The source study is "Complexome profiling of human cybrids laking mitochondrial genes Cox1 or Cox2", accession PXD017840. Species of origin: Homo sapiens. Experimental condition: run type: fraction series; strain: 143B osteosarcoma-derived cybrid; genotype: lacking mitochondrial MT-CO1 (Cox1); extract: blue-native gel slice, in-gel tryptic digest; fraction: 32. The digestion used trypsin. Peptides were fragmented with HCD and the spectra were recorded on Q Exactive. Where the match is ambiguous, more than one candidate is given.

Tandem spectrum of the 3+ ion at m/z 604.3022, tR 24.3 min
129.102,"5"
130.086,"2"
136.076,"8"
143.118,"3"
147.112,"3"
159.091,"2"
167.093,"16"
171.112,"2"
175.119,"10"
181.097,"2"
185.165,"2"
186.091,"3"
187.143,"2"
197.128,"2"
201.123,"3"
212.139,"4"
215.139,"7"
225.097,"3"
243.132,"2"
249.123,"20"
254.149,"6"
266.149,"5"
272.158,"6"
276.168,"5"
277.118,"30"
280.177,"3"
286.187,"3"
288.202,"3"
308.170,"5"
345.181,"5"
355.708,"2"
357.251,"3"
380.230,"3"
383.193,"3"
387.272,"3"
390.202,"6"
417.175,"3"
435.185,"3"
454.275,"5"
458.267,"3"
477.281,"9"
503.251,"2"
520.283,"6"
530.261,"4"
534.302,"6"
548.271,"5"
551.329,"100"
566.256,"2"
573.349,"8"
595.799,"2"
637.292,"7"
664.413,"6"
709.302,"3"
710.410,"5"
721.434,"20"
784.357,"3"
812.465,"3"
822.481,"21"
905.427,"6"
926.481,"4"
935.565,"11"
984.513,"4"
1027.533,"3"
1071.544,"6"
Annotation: 175.119 y1, 387.272 y3, 573.349 y4, 710.410 y5, 355.708 y5 2+, 926.481 y7, 1027.533 y8, 308.170 b2, 566.256 b4, 637.292 b5, 784.357 b6, 167.093 a1, 280.177 a2, 159.091 imm. W
First choice: [+57.0215]-HLEEAFTSEHWLVR
ID confidence: 40%
Not ruled out: H[+57.0215]LEEAFTSEHWLVR 30%
The peaks do not settle the modification site.